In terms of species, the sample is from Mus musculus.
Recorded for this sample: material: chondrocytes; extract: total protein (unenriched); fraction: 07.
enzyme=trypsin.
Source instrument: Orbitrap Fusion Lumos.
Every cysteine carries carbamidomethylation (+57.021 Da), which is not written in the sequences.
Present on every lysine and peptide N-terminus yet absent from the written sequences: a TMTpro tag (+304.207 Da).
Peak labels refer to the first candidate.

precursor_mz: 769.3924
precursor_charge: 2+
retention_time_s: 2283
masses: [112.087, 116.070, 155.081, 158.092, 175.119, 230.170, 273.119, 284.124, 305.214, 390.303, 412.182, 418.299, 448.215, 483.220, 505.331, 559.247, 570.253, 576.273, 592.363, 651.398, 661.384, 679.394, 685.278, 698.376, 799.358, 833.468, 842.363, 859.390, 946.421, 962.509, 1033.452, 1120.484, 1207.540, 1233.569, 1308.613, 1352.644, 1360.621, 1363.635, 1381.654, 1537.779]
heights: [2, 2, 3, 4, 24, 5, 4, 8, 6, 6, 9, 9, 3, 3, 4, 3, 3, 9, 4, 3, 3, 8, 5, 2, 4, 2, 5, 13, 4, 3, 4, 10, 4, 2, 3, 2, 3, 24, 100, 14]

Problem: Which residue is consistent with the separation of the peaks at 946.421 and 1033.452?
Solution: The gap amounts to 87.031; the matching residue is serine (S) at residue mass 87.032.

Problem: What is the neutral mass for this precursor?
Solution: The neutral mass is 1536.770 Da, from (m/z − 1.00728) × 2.

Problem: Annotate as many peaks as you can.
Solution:
m/z 112.09: imm. R-NH3
m/z 158.09: y1-NH3
m/z 175.12: y1
m/z 273.12: y2-NH3
m/z 284.12: int. PGE
m/z 305.21: whole tag
m/z 390.30: a1
m/z 412.18: int. PGEQ
m/z 418.30: b1
m/z 448.22: y4
m/z 483.22: int. PGEQA
m/z 505.33: b2
m/z 559.25: y5-NH3
m/z 570.25: int. PGEQAS
m/z 576.27: y5
m/z 592.36: b3
m/z 651.40: a4
m/z 661.38: b4-H2O
m/z 679.39: b4
m/z 833.47: b6
m/z 842.36: y8-NH3
m/z 859.39: y8
m/z 946.42: y9
m/z 962.51: b7
m/z 1033.45: y10
m/z 1120.48: y11
m/z 1537.78: p

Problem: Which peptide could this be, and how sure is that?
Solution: LSSSPGEQASDR
ID confidence: 99%

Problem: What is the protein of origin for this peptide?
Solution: Midasin (Mdn1, A2ANY6), residues 278 to 289.

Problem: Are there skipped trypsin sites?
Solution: None.

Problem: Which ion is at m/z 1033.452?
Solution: Assignment for m/z 1033.452: y10, i.e. the last 10 residues (SSPGEQASDR), charge 1+.